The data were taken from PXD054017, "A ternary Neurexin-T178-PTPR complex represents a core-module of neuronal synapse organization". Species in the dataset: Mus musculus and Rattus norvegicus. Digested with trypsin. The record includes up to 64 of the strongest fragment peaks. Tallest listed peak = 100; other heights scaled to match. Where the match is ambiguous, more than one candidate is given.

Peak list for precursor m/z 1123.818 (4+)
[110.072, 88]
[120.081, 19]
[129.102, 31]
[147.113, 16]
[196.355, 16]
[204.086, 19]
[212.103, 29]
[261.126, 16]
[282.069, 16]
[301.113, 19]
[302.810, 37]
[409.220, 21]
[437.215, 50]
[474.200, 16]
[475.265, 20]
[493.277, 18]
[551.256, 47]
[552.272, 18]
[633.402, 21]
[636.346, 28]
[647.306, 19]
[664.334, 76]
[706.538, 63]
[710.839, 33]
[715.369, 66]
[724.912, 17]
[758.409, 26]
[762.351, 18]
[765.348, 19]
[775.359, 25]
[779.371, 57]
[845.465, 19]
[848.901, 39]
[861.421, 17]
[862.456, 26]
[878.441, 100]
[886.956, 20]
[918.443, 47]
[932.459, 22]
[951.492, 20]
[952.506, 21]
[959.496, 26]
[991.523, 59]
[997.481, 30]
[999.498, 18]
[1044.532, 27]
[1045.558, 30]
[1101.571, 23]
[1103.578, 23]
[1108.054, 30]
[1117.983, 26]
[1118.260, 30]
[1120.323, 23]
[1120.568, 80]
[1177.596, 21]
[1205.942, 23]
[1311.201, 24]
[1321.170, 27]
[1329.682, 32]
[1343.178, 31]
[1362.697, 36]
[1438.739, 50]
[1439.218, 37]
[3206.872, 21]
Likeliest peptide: LGEHNIDVLEGNEQFINAAKIITHPNFN[Deamidated]GNTLDNDIM[Oxidation]LIK [possible] / LGEHNIDVLEGNEQ[Deamidated]FINAAKIITHPNFNGNTLDNDIM[Oxidation]LIK [unlikely] / LGEHNIDVLEGNEQFINAAKIITHPN[Deamidated]FNGNTLDNDIM[Oxidation]LIK [unlikely]
Positional isomers that this scan does not fully resolve.
Protein match: Trypsin (P00761); Position in protein: 58-97; Taxon: Sus scrofa; Neutral mass: 4491.243 Da
Peak identities, assuming the first:
m/z 110.072: immonium H
m/z 120.081: immonium F
m/z 129.102: y1-H2O+
m/z 147.113: y1+
m/z 212.103: internal PN
m/z 261.126: internal IM[Oxidation]
m/z 301.113: internal EGN
m/z 409.220: a4+
m/z 437.215: b4+
m/z 474.200: internal PNFN[Deamidated]
m/z 551.256: b5+
m/z 552.272: b10-NH3++
m/z 633.402: y5+
m/z 636.346: a6+
m/z 647.306: b6-NH3+
m/z 664.334: b6+
m/z 710.839: b13++
m/z 762.351: b7-NH3+
m/z 779.371: b7+
m/z 861.421: b8-NH3+
m/z 878.441: b8+
m/z 918.443: y16++
m/z 959.496: y8-H2O+
m/z 991.523: b9+
m/z 997.481: b18++
m/z 1120.568: b10+
m/z 1177.596: b11+
m/z 1362.697: y12+